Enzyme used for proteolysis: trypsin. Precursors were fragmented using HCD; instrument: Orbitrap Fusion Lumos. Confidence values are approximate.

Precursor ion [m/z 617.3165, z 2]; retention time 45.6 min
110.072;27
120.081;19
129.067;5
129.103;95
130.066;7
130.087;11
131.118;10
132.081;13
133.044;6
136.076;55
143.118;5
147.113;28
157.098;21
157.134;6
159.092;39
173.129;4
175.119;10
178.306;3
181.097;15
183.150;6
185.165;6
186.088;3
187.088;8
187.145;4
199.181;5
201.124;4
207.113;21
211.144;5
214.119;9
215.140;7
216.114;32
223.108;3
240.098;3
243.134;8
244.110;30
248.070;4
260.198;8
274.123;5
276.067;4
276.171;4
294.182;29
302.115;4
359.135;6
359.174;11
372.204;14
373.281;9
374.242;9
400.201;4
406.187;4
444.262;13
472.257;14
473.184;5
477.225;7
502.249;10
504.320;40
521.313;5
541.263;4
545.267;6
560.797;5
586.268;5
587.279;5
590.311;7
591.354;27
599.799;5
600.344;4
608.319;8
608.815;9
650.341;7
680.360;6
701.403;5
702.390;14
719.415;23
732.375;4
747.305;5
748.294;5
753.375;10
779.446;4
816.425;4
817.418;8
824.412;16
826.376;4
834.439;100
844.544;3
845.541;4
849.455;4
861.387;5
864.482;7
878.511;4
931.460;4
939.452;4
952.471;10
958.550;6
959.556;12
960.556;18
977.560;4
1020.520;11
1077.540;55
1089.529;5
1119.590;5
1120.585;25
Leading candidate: GVGWDQSPIFK
ID confidence: very high
Formula: C58H84N14O16 | Theoretical neutral mass: 1232.6190 Da | Explained intensity: 54%
Peak identities:
* 120.08 = imm. F
* 129.10 = a2
* 130.09 = y1-NH3
* 147.11 = y1
* 157.10 = b2
* 159.09 = imm. W
* 183.15 = PI-CO internal
* 211.14 = PI internal
* 214.12 = b3
* 216.11 = GW-CO internal
* 244.11 = GW internal
* 276.17 = y2-H2O
* 294.18 = y2
* 302.12 = WD internal
* 359.14 = GWD internal
* 372.20 = a4
* 400.20 = b4
* 502.25 = y8-NH3++
* 504.32 = y4
* 591.35 = y5
* 608.32 = precursor-H2O++
* 701.40 = y6-H2O
* 702.39 = y6-NH3
* 719.42 = y6
* 816.43 = y7-H2O
* 817.42 = y7-NH3
* 834.44 = y7
* 1020.52 = y8
* 1077.54 = y9